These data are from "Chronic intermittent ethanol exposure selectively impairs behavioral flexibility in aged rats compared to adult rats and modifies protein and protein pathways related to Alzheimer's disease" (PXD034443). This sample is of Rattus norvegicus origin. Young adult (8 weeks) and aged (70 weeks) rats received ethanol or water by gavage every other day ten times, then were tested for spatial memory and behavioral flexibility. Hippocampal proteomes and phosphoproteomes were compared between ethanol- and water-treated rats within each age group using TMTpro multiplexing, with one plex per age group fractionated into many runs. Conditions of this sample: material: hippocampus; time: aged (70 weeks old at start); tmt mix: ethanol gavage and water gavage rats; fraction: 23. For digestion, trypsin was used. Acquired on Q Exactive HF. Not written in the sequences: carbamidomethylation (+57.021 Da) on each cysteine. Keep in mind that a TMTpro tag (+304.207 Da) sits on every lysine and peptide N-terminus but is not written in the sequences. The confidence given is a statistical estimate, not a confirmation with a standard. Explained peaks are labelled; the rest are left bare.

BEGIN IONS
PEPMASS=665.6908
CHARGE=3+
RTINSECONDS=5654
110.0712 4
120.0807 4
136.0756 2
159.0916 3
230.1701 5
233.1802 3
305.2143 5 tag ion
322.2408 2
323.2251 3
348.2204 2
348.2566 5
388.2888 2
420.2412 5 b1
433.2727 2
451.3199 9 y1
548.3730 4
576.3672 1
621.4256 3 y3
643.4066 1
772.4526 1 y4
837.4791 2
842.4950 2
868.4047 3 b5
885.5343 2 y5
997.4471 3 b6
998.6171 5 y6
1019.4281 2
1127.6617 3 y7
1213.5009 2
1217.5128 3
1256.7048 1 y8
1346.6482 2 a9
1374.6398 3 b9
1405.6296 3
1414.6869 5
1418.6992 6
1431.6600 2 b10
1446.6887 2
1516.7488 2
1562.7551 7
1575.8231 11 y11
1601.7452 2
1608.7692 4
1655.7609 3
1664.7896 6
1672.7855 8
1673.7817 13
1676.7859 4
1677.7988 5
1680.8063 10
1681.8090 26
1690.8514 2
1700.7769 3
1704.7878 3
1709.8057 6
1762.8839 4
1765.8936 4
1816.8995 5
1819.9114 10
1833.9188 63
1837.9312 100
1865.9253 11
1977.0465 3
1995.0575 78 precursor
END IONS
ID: DSTMEEILEGLK and a sodium ion in place of a proton (+21.982 Da), position not fixed by the fragments
Conf.: toss-up
Neutral mass: 1994.051 Da